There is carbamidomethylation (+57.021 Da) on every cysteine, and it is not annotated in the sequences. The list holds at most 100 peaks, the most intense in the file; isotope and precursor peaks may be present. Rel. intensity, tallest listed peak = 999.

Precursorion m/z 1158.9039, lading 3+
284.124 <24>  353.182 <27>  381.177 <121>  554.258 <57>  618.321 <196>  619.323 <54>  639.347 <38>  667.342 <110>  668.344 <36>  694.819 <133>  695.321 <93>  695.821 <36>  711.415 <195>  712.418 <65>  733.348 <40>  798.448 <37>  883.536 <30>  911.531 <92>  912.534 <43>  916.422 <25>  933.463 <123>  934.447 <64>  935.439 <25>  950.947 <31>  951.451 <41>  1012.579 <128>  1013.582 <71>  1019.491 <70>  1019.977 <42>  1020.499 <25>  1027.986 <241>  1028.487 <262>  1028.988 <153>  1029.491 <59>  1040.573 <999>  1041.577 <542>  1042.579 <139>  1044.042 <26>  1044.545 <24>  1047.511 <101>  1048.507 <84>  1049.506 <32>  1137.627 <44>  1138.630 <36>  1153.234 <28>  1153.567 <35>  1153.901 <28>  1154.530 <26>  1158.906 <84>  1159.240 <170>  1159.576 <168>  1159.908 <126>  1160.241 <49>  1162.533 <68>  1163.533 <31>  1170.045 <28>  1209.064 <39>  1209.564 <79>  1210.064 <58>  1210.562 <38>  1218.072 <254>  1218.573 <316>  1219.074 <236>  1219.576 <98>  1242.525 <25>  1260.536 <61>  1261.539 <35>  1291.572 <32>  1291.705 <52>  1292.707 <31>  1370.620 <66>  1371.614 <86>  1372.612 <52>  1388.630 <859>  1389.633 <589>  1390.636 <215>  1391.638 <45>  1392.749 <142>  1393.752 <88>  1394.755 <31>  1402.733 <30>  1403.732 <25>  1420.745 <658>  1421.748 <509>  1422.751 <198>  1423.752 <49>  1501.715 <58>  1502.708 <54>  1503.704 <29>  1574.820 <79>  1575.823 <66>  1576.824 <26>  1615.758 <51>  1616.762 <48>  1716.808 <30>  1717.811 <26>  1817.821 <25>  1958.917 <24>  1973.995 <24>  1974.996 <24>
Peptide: VNRLLDSLEPPGEPGPSTNIPENDTVDGREEK - confident, 99%
Mods: none
Molecular formula: C146H236N42O56
Calculated monoisotopic mass: 3473.6910 Da
Precursor error: -0.3 ppm
Bonds covered: 17 of 31
Protein: Protein TFG (TFG, Q92734)
Position in protein: 116-147
Order taken from the database: V1-D6, P11-G12, P14-G15, P16-S17, N23-D24, T25-V26, G28-K32
Peak annotations: 284.124 int. PGE, 381.177 int. EPPG, 554.258 int. PGPSTN, 618.321 y5, 619.323 y5 isotope, 694.819 y12++, 695.321 y12++ isotope, 695.821 y12++ 2nd isotope, 711.415 b6, 712.418 b6 isotope, 733.348 y6, 798.448 b7, 883.536 a8, 911.531 b8, 912.534 b8 isotope, 933.463 y8, 950.947 y17++, 951.451 y17++ isotope, 1012.579 a9, 1013.582 a9 isotope, 1027.986 y19++, 1028.487 y19++ isotope, 1028.988 y19++ 2nd isotope, 1029.491 y19++ 3rd isotope, 1040.573 b9, 1041.577 b9 isotope, 1042.579 b9 2nd isotope, 1044.042 b20++, 1044.545 b20++ isotope, 1137.627 b10, 1138.630 b10 isotope, 1158.906 parent+++, 1159.240 parent+++ isotope, 1159.576 parent+++ 2nd isotope, 1159.908 parent+++ 3rd isotope, 1162.533 y10, 1163.533 y10 isotope, 1209.064 y23-H2O++, 1209.564 y23-NH3++, 1210.064 y23-NH3++ isotope, 1210.562 y23-NH3++ 2nd isotope, 1218.072 y23++, 1218.573 y23++ isotope, 1219.074 y23++ 2nd isotope, 1219.576 y23++ 3rd isotope, 1291.572 y11, 1291.705 b12, 1292.707 b12 isotope, 1370.620 y12-H2O, 1371.614 y12-NH3, 1372.612 y12-NH3 isotope, 1388.630 y12, 1389.633 y12 isotope, 1390.636 y12 2nd isotope, 1391.638 y12 3rd isotope, 1392.749 a13, 1393.752 a13 isotope, 1394.755 a13 2nd isotope, 1402.733 b13-H2O, 1403.732 b13-H2O isotope, 1420.745 b13, 1421.748 b13 isotope, 1422.751 b13 2nd isotope, 1423.752 b13 3rd isotope, 1501.715 y13, 1502.708 y13 isotope, 1503.704 y13 2nd isotope, 1574.820 b15, 1575.823 b15 isotope, 1576.824 b15 2nd isotope, 1615.758 y14, 1616.762 y14 isotope, 1716.808 y15, 1717.811 y15 isotope, 1973.995 b19, 1974.996 b19 isotope

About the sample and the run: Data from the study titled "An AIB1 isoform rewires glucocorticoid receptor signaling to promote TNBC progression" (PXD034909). Taxonomy: Homo sapiens. Recorded for this sample: strain: HEK-293T; material: cells; genotype: transient overexpression of murine AIB1 exon 5 skipped isoform (AIB1∆5); time: 24 h after transfection; treatment: pull-down with anti-AIB1 antibody; extract: AIB1 immunoprecipitate. Digestion was done with trypsin. Mass spectrometer: Orbitrap Fusion Lumos. Fragmentation method: HCD.